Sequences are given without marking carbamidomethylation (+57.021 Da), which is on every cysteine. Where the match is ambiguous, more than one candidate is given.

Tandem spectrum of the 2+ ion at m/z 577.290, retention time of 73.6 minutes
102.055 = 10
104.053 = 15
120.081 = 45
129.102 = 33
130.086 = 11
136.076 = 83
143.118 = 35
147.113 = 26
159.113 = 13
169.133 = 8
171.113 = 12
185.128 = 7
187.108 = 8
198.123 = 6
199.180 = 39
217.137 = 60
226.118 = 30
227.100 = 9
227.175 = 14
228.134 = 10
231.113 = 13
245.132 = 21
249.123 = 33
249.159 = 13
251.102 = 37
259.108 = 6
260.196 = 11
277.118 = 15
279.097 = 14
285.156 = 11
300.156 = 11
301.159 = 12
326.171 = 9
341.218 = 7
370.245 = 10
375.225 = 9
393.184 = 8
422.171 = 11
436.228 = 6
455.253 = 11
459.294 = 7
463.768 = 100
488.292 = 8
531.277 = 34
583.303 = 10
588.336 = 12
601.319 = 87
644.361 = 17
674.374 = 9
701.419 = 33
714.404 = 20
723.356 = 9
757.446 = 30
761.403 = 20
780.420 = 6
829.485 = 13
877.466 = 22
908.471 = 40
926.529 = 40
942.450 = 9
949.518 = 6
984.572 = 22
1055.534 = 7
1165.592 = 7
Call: EFYLPEVEK (prob. 99%)
Elemental formula: C55H80N10O17 | Theoretical neutral mass: 1152.5703 Da | Matched intensity: 33% | Order taken from the database: E1-F2, P5-E6, V7-E8
Identified fragments:
601.319  y5
136.076  Y immonium
120.081  F immonium
249.123  a2
129.102  y1-H2O
147.113  y1
877.466  y7
714.404  y6
277.118  b2
130.086  y1-NH3
422.171  b3-H2O
583.303  y5-H2O
102.055  a1
326.171  internal-PEV
375.225  y3
259.108  b2-H2O
Likely also present: LLPQIEAQLK, 2+, precursor 576.85. Ions: b2 227.175, y2 260.196, y4 459.294, y5 588.336, y6 701.419, y8 926.529

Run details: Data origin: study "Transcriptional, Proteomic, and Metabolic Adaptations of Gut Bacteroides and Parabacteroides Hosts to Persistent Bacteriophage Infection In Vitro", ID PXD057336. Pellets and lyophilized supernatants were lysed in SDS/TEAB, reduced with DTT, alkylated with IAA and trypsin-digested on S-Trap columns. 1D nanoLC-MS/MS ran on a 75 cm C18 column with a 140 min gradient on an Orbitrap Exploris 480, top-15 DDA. Protein digestion was performed with trypsin. Fragmentation was carried out by HCD, with Orbitrap Exploris 480 as the instrument.